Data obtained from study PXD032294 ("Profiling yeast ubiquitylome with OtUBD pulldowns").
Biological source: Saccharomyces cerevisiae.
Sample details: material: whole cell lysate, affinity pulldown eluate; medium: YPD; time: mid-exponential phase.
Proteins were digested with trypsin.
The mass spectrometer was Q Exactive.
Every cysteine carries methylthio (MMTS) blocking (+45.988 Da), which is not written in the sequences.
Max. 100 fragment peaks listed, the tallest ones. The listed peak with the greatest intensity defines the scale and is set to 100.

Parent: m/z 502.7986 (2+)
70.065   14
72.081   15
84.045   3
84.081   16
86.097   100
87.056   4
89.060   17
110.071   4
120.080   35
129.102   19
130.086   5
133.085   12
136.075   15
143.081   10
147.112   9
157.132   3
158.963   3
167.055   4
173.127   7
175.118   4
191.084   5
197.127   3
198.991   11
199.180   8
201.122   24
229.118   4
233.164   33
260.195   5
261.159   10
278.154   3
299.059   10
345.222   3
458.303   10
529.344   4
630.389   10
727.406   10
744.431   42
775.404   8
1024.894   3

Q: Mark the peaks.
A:
175.118: y1
345.222: y3
458.303: y4
529.344: y5
630.389: y6
744.431: y7
261.159: b2
727.406: y7-NH3
233.164: a2
86.097: imm. L/I
87.056: imm. N
120.080: imm. F

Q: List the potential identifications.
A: FINTALLGR
Conf.: secure, 99%

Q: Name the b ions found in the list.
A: b2.